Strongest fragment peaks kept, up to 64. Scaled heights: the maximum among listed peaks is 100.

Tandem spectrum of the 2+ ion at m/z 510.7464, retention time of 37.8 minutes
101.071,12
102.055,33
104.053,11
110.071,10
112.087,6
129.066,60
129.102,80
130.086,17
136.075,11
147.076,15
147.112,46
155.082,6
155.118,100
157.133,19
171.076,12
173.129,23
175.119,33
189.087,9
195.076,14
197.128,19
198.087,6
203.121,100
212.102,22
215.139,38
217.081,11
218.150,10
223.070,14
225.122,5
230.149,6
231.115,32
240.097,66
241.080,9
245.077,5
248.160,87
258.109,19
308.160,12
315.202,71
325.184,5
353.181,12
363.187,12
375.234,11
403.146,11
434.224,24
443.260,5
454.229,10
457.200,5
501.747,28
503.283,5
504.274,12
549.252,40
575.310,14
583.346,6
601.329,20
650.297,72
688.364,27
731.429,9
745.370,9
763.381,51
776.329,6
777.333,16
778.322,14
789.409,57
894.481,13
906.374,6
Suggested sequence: EQLTDADTK
P(correct): 99%
Other contenders: none found
Molecular formula: C41H69N11O19; Theoretical neutral mass: 1019.4771 Da; Error: +1.1 ppm; Cleavages seen: 7 of 8; Protein: Bromodomain adjacent to zinc finger domain protein 1A (BAZ1A, Q9NRL2); Observed mass: 1019.478 Da
Annotated peaks:
m/z 101.07: immonium Q
m/z 102.06: a1
m/z 129.10: y1-H2O
m/z 130.09: y1-NH3
m/z 147.11: y1
m/z 230.15: y2-H2O
m/z 240.10: b2-H2O
m/z 241.08: b2-NH3
m/z 248.16: y2
m/z 258.11: b2
m/z 353.18: b3-H2O
m/z 363.19: y3
m/z 403.15: internal TDAD
m/z 434.22: y4
m/z 454.23: b4-H2O
m/z 549.25: y5
m/z 650.30: y6
m/z 745.37: y7-H2O
m/z 763.38: y7

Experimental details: The material is from Homo sapiens. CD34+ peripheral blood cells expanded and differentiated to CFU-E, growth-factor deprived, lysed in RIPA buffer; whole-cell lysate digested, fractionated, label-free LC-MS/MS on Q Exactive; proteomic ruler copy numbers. Experimental condition: strain: primary erythroid progenitor (CFU-E) cells; material: whole cell lysate; clinical group: healthy donor; treatment: unstimulated, growth factor deprived; method: label-free LC-MS/MS, Q Exactive. Digest: trypsin. Spectra were acquired by HCD fragmentation.